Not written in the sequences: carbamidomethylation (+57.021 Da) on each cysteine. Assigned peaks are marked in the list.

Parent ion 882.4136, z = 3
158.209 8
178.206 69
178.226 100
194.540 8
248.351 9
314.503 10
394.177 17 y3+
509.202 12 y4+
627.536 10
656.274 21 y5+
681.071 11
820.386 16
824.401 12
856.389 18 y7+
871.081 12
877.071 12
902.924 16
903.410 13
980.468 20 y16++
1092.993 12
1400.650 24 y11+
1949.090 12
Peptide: QSNGEGIGVFQQSSK(gg)QSLFDSCK
Match confidence: 90%
Modified residues: a diglycine remnant of ubiquitin on K15
Chemical formula: C110H173N33O41S
Calculated mass: 2644.2187 Da
Mass error: +0.1 ppm
Explained intensity: 25%
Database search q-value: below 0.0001
Organism: Homo sapiens

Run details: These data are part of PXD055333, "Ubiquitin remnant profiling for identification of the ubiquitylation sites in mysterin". organism=Homo sapiens. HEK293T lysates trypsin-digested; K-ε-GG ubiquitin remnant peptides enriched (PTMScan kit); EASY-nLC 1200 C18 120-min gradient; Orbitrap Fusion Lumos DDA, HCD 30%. Sample conditions: strain: HEK293T; material: cells; genotype: mysterin wild type overexpression; extract: K-ε-GG ubiquitin remnant peptide enrichment. Enzymatic digestion was performed using trypsin. Which instrument and fragmentation? Orbitrap Fusion Lumos and HCD.